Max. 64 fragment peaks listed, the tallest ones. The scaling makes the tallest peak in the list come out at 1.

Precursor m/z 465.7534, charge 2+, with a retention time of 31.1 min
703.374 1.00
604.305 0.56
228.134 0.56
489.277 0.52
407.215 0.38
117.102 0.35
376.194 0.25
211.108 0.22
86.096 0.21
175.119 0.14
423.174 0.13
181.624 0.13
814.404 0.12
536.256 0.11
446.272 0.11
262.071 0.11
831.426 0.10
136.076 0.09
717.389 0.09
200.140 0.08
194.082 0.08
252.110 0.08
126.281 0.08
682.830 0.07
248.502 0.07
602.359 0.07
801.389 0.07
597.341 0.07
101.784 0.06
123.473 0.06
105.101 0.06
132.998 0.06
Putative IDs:
- VQVDISGGR - very high, 99%
Calculated mass: 929.4930 Da
From protein: Small ribosomal subunit protein eS7z (RPS7A, Q9C514)
Location: 50-58
Protein's organism: Arabidopsis thaliana
Precursor neutral mass: 929.492 Da
Order not shown by the fragments: S6-G8
Peaks accounted for: {"y1": 175.119, "y4": 376.194, "y5": 489.277, "y6": 604.305, "y7": 703.374, "y8": 831.426, "b2": 228.134, "y8-NH3": 814.404, "y8-H2O++": 407.215, "b2-NH3": 211.108, "a2": 200.140, "L/I immonium": 86.096}

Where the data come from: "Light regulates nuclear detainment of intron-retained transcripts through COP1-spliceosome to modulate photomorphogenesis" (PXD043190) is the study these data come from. Material from Arabidopsis thaliana was analysed. Sample details: genotype: DCS2 overexpression (YFP tag); treatment: immunoprecipitation bait DCS2 (YFP tag). Proteolytic enzyme: trypsin. Instrument: Orbitrap Fusion (fragmentation by HCD).